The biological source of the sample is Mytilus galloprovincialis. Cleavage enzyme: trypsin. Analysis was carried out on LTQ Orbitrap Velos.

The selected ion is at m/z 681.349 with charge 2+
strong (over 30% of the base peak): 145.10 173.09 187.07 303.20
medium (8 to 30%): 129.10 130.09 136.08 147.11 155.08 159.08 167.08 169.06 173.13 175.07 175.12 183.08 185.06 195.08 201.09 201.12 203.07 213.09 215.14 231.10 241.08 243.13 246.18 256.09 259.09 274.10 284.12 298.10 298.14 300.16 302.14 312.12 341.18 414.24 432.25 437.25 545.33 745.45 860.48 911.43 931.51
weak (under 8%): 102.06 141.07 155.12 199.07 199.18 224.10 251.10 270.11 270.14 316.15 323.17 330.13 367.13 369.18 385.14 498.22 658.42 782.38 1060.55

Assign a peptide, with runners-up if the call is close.
TAEEADSLLEGVK
Conf.: firm

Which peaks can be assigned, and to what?
y1 147.11
y2 246.18
y3 303.20
y4 432.25
y5 545.33
y6 658.42
y7 745.45
y8 860.48
y9 931.51
y10 1060.55
b2 173.09
b3 302.14
y1-H2O 129.10
y1-NH3 130.09
y4-H2O 414.24
b2-H2O 155.08
b3-H2O 284.12
a2 145.10
int AD-CO 159.08
int SL-CO 173.13
int DS-CO 175.07
int AE-H2O 183.08
int DS-H2O 185.06
int AD 187.07
int AE 201.09
int SL 201.12
int DS 203.07
int LE-CO 215.14
int EE-CO 231.10
int EE-H2O 241.08
int LE 243.13
int ADS-H2O 256.09
int EE 259.09
int ADS 274.10
int DSL-H2O 298.14
int LEG 300.16
int AEE-H2O 312.12
int DSL 316.15
int AEE 330.13
imm(E) 102.06

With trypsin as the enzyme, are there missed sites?
Zero.